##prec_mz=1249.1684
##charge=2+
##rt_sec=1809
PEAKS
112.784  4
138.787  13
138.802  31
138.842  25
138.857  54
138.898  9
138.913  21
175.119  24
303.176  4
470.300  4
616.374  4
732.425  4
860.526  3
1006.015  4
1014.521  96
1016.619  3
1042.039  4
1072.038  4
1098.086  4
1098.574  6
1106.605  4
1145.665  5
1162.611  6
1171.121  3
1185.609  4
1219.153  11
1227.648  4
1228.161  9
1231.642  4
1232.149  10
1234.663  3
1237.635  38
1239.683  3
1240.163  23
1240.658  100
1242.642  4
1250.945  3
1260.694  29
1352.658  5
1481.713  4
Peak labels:
mz,ion
1240.66,prec-NH3++
1014.52,y16++
1237.64,y10
1260.69,b10
175.12,y1
1240.16,prec-H2O++
1145.67,b9
1352.66,y11
1006.02,y16-NH3++
1106.61,y9
303.18,y2
732.43,b6
1481.71,y12
470.30,b4
616.37,y5
1072.04,y17++
1098.09,b18++
1016.62,b8
860.53,b7
Candidate: KLLDYVKREDMAQYQSLIQR
Probability correct: 0.99
PTMs: none
Formula: C110H181N31O33S
Monoisotopic mass: 2496.3159 Da
Error: +2.5 ppm
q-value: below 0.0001
Protein: Small ribosomal subunit protein uS15 (rpsO, B2UNB0)
Residues: 60-79
Species: Akkermansia muciniphila
Precursor neutral mass: 2496.322 Da

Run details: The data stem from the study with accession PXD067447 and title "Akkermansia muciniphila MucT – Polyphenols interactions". Taxon: Akkermansia muciniphila ATCC BAA-835. Sample details: strain: MucT (ATCC BAA-835); material: cells; medium: basal medium; treatment: vehicle control; time: 21 h. Protease used: trypsin. The mass spectrometer used was Orbitrap Exploris 480, with HCD as the fragmentation method.